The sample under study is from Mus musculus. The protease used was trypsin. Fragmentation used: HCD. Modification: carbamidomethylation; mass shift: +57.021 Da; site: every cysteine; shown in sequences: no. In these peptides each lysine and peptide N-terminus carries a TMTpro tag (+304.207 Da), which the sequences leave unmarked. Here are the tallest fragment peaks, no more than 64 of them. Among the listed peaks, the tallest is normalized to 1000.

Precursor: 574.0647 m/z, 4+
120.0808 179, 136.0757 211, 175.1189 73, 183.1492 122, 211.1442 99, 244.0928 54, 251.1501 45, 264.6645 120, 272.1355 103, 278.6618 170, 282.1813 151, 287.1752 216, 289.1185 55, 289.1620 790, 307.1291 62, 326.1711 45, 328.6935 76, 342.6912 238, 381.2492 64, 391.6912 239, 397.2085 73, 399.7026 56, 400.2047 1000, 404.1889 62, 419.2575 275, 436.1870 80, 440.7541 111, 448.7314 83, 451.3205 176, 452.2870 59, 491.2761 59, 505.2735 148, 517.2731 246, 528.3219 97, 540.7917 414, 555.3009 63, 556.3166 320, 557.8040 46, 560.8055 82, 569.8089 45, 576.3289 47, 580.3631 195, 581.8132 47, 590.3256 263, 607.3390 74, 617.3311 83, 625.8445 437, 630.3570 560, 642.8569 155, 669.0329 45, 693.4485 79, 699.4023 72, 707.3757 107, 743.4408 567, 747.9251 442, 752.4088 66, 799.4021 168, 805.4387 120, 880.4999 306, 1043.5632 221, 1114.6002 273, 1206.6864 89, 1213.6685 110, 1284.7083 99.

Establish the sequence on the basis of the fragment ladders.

With m/z 574.0647 and charge 4+, the precursor has a neutral mass of 2292.230 Da.

Starting from water plus a proton (19.018), the y series reads from the C-terminus:
y1 175.1189: +156.1011 = R
y2 289.1620: +114.0431 = N
y3 404.1889: +115.0269 = D
y4 517.2731: +113.0842 = L/I
y5 630.3570: +113.0839 = L/I
y6 743.4408: +113.0838 = L/I
y7 880.4999: +137.0591 = H
y8 1043.5632: +163.0633 = Y
y9 1114.6002: +71.0370 = A
y10 1213.6685: +99.0683 = V
y11 1284.7083: +71.0398 = A
The last y ion falls 1008.53 short of MH+, which corresponds to residues not identified by this step

Take a proton (1.007) as the start and read the b series from the N-terminus:
b1 419.2575: +418.2502 = N with the terminal +304.21
b2 556.3166: +137.0591 = H
b4 799.4021: +243.0855 = a mass that would fit D + Q, or E + N, or G + W

Joining the ladders at b 799.4021 and y 1284.7083: 210.13 = a mass that would fit L/I + P

Result: NH[243.0855][210.13]AVAYHLLLDNR, incomplete where a mass is shown. L is written for L/I.

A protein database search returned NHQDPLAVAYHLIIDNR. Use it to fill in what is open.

Gap 243.0855 -> QD (243.086)
Gap 210.13 -> PL (210.137)
Its calculated mass is 2292.230 Da, and the precursor gives 2292.230.

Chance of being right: 0.99
Ions assigned:
  136.0757 imm. Y
  175.1189 y1
  183.1492 internal PL-CO
  211.1442 internal PL
  244.0928 internal QD
  251.1501 internal HL
  272.1355 y2-NH3
  278.6618 b2++
  282.1813 internal PLA
  289.1620 y2
  326.1711 internal DPL
  342.6912 b3++
  381.2492 internal PLAV
  391.6912 b4-NH3++
  397.2085 internal DPLA
  400.2047 b4++
  404.1889 y3
  419.2575 b1
  440.7541 y7++
  448.7314 b5++
  452.2870 internal PLAVA
  505.2735 b6++
  517.2731 y4
  528.3219 a2
  540.7917 b7++
  555.3009 b12+++
  556.3166 b2
  557.8040 y9++
  569.8089 parent-NH3++++
  581.8132 b8-NH3++
  590.3256 b8++
  607.3390 y10++
  617.3311 b9-NH3++
  625.8445 b9++
  630.3570 y5
  642.8569 y11++
  669.0329 b15+++
  699.4023 y12++
  707.3757 b10++
  743.4408 y6
  747.9251 y13++
  799.4021 b4
  805.4387 y14++
  880.4999 y7
  1043.5632 y8
  1114.6002 y9
  1213.6685 y10
  1284.7083 y11